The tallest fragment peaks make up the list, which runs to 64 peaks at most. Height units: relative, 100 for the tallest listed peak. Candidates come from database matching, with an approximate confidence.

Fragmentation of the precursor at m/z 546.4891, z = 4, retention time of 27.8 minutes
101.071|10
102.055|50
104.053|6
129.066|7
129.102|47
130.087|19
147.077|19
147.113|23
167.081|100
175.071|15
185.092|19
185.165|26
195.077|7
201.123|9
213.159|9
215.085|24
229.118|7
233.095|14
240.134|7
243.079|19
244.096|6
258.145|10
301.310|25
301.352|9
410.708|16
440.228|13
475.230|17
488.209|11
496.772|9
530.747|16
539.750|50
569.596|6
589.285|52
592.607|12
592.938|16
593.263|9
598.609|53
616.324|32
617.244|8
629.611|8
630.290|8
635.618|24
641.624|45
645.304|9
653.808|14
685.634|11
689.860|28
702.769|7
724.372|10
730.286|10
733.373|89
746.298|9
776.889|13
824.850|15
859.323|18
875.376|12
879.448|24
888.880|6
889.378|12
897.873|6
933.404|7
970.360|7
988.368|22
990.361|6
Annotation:
| m/z | ion |
|---|---|
| 101.071 | immonium Q |
| 102.055 | a1+ |
| 104.053 | immonium M |
| 129.102 | y1-H2O+ |
| 130.087 | y1-NH3+ |
| 147.113 | y1+ |
| 233.095 | a2+ |
| 243.079 | b2-H2O+ |
| 258.145 | y2-NH3+ |
| 410.708 | y7++ |
| 475.230 | y8++ |
| 488.209 | int. ESRD |
| 530.747 | y9-H2O++ |
| 539.750 | y9++ |
| 569.596 | y14+++ |
| 589.285 | y10++ |
| 598.609 | y15+++ |
| 641.624 | y16+++ |
| 653.808 | y11++ |
| 730.286 | b6-H2O+ |
| 859.323 | b7-H2O+ |
| 988.368 | b8-H2O+ |
Top candidate: EMESRDEEVEEARQSCQK [99%]
PTMs: none
Calculated monoisotopic mass: 2181.9267 Da
Matched intensity: 43%
Protein: Unconventional myosin-XVIIIa (Myo18a, Q9JMH9)
Position in protein: 1585-1602
Organism: Mus musculus
Order not shown by the fragments: E1-M2, R5-E7, A12-Q17

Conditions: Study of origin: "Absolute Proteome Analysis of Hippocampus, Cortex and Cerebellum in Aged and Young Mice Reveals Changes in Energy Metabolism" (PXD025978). The sample material stems from Mus musculus. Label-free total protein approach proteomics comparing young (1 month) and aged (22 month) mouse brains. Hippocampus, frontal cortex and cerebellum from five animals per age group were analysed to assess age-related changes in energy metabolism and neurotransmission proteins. Conditions of this sample: strain: C57BL/10J; extract: SDS lysate, MED FASP LysC and trypsin digest. The protease here was trypsin. Data were collected with HCD fragmentation on Q Exactive HF.